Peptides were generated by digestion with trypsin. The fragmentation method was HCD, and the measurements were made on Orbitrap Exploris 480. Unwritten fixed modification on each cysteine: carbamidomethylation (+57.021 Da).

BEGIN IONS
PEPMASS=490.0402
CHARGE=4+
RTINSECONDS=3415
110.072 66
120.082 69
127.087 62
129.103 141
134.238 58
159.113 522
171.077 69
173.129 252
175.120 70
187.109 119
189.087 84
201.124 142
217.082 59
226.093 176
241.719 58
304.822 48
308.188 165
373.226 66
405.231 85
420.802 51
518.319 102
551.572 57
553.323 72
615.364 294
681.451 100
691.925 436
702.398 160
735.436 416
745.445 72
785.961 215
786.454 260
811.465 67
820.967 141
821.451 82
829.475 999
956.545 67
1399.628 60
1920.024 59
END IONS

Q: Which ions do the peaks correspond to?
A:
175.120: y1 +R
405.231: y3 +MV
518.319: y4 +I
615.364: y5 +P
308.188: y5²⁺
702.398: y6 +S
691.925: y12²⁺
735.436: y13²⁺ +S
785.961: y14²⁺ +T
829.475: y15²⁺ +S
553.323: y15³⁺
201.124: b2 +LS
820.967: y15-NH3²⁺
173.129: a2
159.113: SV-CO internal
171.077: ST-H2O internal
187.109: SV internal
189.087: ST internal

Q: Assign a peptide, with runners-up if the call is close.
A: LSVSTSPIRSVKSPIMVR (confident)

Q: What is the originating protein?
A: Titin (TTN, A0ABM5EUM0, Pogona vitticeps), residues 322 to 339.

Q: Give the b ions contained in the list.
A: b2.

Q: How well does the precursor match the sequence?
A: Against the calculated m/z of 490.0370, the error is +6.5 ppm.